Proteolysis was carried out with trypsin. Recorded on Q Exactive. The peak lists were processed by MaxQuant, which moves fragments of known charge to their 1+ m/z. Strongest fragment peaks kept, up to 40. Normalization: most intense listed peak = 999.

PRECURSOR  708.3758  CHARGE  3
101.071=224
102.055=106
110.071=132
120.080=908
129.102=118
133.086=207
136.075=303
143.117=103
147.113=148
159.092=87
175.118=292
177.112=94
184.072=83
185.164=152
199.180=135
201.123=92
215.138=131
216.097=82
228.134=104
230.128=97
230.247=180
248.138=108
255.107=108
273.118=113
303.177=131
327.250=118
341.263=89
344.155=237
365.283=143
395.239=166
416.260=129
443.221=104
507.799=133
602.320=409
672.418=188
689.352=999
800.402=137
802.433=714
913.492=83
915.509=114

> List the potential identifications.
* GSQAVIDYLNFLISGELGAR - 99%

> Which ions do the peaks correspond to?
- imm. Q, 101.071
- imm. E, 102.055
- imm. F, 120.080
- imm. Y, 136.075
- y1, 175.118
- internal-IS, 201.123
- internal-SQ, 216.097
- internal-LN, 228.134
- b3-H2O, 255.107
- b3, 273.118
- y3, 303.177
- b4, 344.155
- y4, 416.260
- b5, 443.221
- y6, 602.320
- y7, 689.352
- y8, 802.433
- y9, 915.509

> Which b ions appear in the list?
b3, b4 and b5.

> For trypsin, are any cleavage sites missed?
None present.